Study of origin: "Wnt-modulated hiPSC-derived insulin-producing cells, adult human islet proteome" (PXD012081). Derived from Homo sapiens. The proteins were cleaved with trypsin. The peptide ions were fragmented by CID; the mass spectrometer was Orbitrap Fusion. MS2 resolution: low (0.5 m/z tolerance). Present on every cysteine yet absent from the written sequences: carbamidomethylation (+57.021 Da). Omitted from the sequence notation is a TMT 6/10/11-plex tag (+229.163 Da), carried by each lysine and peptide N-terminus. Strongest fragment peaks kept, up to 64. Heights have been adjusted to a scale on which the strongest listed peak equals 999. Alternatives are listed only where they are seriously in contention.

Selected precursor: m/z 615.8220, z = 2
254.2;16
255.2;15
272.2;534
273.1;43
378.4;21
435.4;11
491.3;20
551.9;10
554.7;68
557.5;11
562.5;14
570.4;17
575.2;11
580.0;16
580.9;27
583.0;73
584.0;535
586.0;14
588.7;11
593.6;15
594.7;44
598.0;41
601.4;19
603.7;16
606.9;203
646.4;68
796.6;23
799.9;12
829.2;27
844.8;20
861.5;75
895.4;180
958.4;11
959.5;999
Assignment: EM[Oxidation]PLQDPR - toss-up
Labelled peaks:
254.2;16 unknown
255.2;15 unknown
272.2;534 y2
273.1;43 unknown
378.4;21 unknown
435.4;11 unknown
491.3;20 unknown
551.9;10 unknown
554.7;68 unknown
557.5;11 unknown
562.5;14 unknown
570.4;17 unknown
575.2;11 unknown
580.0;16 unknown
580.9;27 unknown
583.0;73 unknown
584.0;535 unknown
586.0;14 unknown
588.7;11 unknown
593.6;15 unknown
594.7;44 unknown
598.0;41 unknown
601.4;19 unknown
603.7;16 unknown
606.9;203 precursor-H2O 2+
646.4;68 unknown
796.6;23 unknown
799.9;12 unknown
829.2;27 unknown
844.8;20 unknown
861.5;75 unknown
895.4;180 unknown
958.4;11 unknown
959.5;999 b6